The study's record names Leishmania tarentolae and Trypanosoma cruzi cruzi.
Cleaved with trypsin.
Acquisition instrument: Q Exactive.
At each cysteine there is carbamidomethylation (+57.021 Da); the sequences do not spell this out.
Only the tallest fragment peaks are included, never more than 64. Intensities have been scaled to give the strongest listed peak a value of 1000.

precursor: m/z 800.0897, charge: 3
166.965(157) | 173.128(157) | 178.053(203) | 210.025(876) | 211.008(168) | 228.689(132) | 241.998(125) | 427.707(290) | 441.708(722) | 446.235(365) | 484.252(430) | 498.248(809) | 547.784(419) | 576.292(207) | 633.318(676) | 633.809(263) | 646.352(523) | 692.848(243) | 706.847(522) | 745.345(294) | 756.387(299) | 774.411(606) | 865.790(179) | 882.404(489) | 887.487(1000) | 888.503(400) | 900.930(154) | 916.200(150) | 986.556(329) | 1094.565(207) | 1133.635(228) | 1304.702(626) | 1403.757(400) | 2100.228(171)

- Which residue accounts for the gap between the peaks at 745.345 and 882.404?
  Between the peaks lies a gap of 137.059, matching histidine (H), for which the residue mass is 137.059.

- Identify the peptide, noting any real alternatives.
  SIGERSDHLVGNFVLQSLSPSR (99%)

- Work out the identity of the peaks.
  173.128 a2, 441.708 b8²⁺, 446.235 y4, 498.248 b9²⁺, 547.784 b10²⁺, 576.292 b11²⁺, 633.318 b12²⁺, 646.352 y6, 706.847 b13²⁺, 745.345 b7, 756.387 b14²⁺, 774.411 y7, 882.404 b8, 887.487 y8, 986.556 y9, 1094.565 b10, 1133.635 y10, 1304.702 y12, 1403.757 y13

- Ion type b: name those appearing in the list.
  b7, b8, b9, b10, b11, b12, b13 and b14.

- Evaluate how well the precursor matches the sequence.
  The m/z calculates to 800.0873, so the error is +3.0 ppm.

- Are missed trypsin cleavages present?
  1: after R5.

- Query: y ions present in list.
  y4, y6, y7, y8, y9, y10, y12 and y13.